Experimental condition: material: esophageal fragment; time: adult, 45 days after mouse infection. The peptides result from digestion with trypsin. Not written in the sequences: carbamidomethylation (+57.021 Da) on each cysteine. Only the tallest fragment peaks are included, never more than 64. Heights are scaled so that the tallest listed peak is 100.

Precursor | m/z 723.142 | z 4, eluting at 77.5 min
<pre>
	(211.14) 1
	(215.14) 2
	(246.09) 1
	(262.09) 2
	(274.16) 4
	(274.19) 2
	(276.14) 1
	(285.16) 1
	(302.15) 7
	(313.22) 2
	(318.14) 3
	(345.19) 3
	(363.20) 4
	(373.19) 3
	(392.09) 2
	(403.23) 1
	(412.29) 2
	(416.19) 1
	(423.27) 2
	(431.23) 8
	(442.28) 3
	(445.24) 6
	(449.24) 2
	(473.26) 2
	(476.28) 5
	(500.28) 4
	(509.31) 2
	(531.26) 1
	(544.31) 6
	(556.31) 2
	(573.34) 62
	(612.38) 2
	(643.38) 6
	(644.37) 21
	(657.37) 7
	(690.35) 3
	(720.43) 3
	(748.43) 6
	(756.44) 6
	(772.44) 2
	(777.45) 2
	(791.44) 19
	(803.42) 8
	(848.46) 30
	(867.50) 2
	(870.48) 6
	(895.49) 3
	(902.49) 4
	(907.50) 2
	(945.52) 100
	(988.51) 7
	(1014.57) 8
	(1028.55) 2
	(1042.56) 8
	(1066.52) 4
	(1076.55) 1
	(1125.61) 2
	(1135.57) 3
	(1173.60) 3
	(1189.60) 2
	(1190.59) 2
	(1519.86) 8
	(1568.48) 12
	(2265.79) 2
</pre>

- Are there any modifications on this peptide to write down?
  Yes, it bears oxidation on M6.

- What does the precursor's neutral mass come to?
  2888.539 Da; that is (m/z − 1.00728) times 4.

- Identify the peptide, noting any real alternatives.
  KLAVNM[Oxidation]VPFPRLHFFMPGFAPLTSR
Confidence: 95%

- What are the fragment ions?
  945.52 (y9+), 573.34 (y5+), 848.46 (y8+), 644.37 (y6+), 791.44 (y7+), 1519.86 (b13+), 302.15 (int(PGF)), 748.43 (int(PFPRLH)), 476.28 (y4+), 363.20 (y3+), 373.19 (int(PGFA)), 1173.60 (y20-H2O++), 345.19 (y3-H2O+), 556.31 (b14+++), 509.31 (b5-NH3+), 412.29 (b4+), 772.44 (b7+), 907.50 (b15++), 262.09 (int(NM[Oxidation])), 215.14 (int(LT)), 473.26 (y9++), 313.22 (b3+), 285.16 (int(AVN)), 211.14 (int(PL)), 276.14 (int(GFA)), 1076.55 (y10+)

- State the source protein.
  Tubulin beta chain (G4VHK8), residues 252 to 276; number of other genes with the same peptide: 6.

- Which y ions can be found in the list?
  y3, y4, y5, y6, y7, y8, y9 and y10.

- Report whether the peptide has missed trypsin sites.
  The chain stayed uncut after K1 and R11, which makes 2.

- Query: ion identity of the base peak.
  Assignment for m/z 945.52: y9+, i.e. the last 9 residues (PGFAPLTSR), charge 1+.